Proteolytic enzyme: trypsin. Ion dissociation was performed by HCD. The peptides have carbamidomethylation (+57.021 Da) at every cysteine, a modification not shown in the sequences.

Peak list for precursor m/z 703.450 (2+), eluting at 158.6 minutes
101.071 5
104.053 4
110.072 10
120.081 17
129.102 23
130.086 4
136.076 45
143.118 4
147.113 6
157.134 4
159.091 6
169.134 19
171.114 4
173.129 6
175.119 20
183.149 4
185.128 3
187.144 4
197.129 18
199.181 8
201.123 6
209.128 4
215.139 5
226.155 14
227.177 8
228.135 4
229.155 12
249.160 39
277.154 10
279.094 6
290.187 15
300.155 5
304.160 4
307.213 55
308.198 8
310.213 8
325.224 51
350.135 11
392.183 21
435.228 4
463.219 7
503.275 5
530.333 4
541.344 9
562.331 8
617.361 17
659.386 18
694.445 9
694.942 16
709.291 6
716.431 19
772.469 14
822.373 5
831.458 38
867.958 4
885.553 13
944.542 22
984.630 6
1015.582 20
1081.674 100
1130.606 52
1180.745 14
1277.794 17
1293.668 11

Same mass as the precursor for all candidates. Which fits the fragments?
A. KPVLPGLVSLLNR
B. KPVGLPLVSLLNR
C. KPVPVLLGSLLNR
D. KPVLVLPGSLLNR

C - KPVPVLLGSLLNR. Tally of matched b and y ions: 7 for A, 7 for B, 11 for C and 8 for D.

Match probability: 99%
Ions assigned: 175.119 (y1), 659.386 (y6), 772.469 (y7), 885.553 (y8), 984.630 (y9), 1081.674 (y10), 541.344 (y10++), 1180.745 (y11), 1277.794 (y12), 226.155 (b2), 325.224 (b3), 209.128 (b2-NH3), 307.213 (b3-H2O), 308.198 (b3-NH3), 694.445 (parent-H2O++), 694.942 (parent-NH3++), 310.213 (int(PVL))